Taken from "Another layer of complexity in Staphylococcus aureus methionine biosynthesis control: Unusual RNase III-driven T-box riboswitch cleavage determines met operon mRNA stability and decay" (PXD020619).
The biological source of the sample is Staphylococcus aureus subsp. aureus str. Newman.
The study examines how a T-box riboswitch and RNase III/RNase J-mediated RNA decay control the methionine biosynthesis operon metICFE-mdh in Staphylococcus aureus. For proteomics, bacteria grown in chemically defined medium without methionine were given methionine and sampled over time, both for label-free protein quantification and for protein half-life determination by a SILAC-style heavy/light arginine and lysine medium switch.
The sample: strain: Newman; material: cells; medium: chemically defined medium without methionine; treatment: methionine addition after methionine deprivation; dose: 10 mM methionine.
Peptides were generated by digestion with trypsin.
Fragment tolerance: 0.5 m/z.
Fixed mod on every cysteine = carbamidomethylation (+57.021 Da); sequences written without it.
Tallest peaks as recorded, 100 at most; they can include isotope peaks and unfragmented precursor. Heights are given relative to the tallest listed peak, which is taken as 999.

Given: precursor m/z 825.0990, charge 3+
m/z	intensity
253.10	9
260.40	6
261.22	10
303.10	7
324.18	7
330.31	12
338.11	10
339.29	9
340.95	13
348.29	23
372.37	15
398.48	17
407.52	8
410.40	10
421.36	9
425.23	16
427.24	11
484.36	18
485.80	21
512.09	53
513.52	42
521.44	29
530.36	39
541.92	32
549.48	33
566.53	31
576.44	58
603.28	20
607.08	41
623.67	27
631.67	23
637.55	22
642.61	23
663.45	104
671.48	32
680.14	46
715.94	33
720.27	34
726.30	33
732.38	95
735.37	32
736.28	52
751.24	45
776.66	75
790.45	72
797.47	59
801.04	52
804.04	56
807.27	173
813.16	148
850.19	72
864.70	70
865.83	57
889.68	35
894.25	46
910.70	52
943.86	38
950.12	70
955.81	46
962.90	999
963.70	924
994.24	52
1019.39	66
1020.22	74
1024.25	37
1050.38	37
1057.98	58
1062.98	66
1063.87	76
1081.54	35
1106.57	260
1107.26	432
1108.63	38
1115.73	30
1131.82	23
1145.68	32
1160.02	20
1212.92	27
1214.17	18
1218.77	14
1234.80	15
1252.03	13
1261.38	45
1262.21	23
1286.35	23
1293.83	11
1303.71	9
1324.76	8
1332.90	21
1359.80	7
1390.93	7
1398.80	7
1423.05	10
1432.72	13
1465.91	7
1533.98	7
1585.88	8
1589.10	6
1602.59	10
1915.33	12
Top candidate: QALEVDNAYQEPLLILSDLYR(+10)
Confidence in the match: good, 90%
Next best: none
Mods: a heavy SILAC label on R21
Elemental formula: C105[13C]6H175N23[15N]4O36
Monoisotopic mass: 2472.2776 Da
Error: -1.0 ppm
Cleavages seen: 7 of 20
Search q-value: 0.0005
Protein: Uncharacterized protein (NWMN_1374, A0A0H3KCT4)
Location: 293-313
Protein's organism: Staphylococcus aureus
Measured neutral mass: 2472.275 Da
Residues the ladder does not order: Q1-E11, D18-L19, Y20-R21
Assignments:
- y2, 348.29
- y4, 576.44
- y10²⁺, 607.08
- b11²⁺, 631.67
- y5, 663.45
- b12²⁺, 680.14
- y6, 776.66
- y7, 889.68
- b19²⁺, 1063.87
- y9, 1115.73
- y10, 1212.92